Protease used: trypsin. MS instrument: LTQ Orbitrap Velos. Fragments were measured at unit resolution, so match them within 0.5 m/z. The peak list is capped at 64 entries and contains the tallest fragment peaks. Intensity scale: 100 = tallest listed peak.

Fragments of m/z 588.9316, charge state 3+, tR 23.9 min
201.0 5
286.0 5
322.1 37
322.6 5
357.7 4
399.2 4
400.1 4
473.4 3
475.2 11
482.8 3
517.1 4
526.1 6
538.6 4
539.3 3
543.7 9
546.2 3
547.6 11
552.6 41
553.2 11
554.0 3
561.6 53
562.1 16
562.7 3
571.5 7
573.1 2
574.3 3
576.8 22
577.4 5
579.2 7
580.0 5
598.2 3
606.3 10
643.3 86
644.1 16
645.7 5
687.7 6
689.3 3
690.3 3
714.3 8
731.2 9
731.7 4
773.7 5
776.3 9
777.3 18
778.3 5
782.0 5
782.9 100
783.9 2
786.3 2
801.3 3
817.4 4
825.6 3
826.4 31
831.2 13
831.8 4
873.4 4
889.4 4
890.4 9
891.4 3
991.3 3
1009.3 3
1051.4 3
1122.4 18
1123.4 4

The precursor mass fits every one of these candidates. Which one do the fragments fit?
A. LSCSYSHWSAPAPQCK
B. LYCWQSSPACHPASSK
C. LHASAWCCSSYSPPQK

(A)

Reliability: secure
Fragment annotation: b2 (201.0), b3-H2O (286.0), y6++ (322.1), y4 (475.2), b8++ (482.8), y5 (546.2), b10-H2O++ (552.6), b10++ (561.6), y11++ (606.3), y6 (643.3), y6 13C (644.1), b12++ (645.7), y12++ (687.7), y7 (714.3), y13++ (731.2), y14++ (782.9), y15++ (826.4), b9 (1051.4), b10 (1122.4), b10 13C (1123.4)